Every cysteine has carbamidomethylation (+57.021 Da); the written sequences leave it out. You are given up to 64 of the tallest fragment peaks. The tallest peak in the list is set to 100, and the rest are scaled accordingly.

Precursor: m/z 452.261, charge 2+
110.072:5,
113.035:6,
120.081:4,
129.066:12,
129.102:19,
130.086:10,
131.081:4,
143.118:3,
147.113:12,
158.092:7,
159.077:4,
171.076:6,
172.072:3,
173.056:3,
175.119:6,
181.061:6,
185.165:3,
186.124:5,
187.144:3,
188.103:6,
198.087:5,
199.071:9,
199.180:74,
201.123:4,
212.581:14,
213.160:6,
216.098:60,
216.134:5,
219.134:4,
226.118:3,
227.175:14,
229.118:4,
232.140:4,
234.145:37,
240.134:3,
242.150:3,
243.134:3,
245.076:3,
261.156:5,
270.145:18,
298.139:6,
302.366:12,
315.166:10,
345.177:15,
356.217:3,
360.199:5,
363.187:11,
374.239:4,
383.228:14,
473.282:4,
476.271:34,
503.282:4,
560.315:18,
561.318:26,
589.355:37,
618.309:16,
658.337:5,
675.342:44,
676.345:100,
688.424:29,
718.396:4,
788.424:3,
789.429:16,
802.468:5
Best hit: TNVLLESK
How sure: confident
Calculated monoisotopic mass: 902.5073 Da
Explained intensity: 38%
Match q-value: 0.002
Precursor neutral mass: 902.507 Da
Peptide ends: one end was not made by the enzyme
Stretches of unproven order: none
Marked peaks:
110.072:5 (n/a),
113.035:6 (n/a),
120.081:4 (n/a),
129.066:12 (n/a),
129.102:19 (y1-H2O),
130.086:10 (y1-NH3),
131.081:4 (n/a),
143.118:3 (n/a),
147.113:12 (y1),
158.092:7 (n/a),
159.077:4 (n/a),
171.076:6 (n/a),
172.072:3 (n/a),
173.056:3 (n/a),
175.119:6 (n/a),
181.061:6 (n/a),
185.165:3 (n/a),
186.124:5 (n/a),
187.144:3 (n/a),
188.103:6 (a2),
198.087:5 (b2-H2O),
199.071:9 (b2-NH3),
199.180:74 (n/a),
201.123:4 (n/a),
212.581:14 (n/a),
213.160:6 (n/a),
216.098:60 (b2),
216.134:5 (y2-H2O),
219.134:4 (n/a),
226.118:3 (n/a),
227.175:14 (n/a),
229.118:4 (n/a),
232.140:4 (n/a),
234.145:37 (y2),
240.134:3 (n/a),
242.150:3 (n/a),
243.134:3 (n/a),
245.076:3 (n/a),
261.156:5 (n/a),
270.145:18 (n/a),
298.139:6 (b3-NH3),
302.366:12 (n/a),
315.166:10 (b3),
345.177:15 (y3-H2O),
356.217:3 (int LLE),
360.199:5 (n/a),
363.187:11 (y3),
374.239:4 (n/a),
383.228:14 (n/a),
473.282:4 (n/a),
476.271:34 (y4),
503.282:4 (n/a),
560.315:18 (n/a),
561.318:26 (n/a),
589.355:37 (y5),
618.309:16 (n/a),
658.337:5 (n/a),
675.342:44 (n/a),
676.345:100 (n/a),
688.424:29 (y6),
718.396:4 (n/a),
788.424:3 (n/a),
789.429:16 (n/a),
802.468:5 (y7)

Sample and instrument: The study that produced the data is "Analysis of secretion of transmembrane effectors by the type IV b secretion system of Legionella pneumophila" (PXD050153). Species: Legionella pneumophila. Protease used: trypsin. Acquired on Q Exactive with HCD.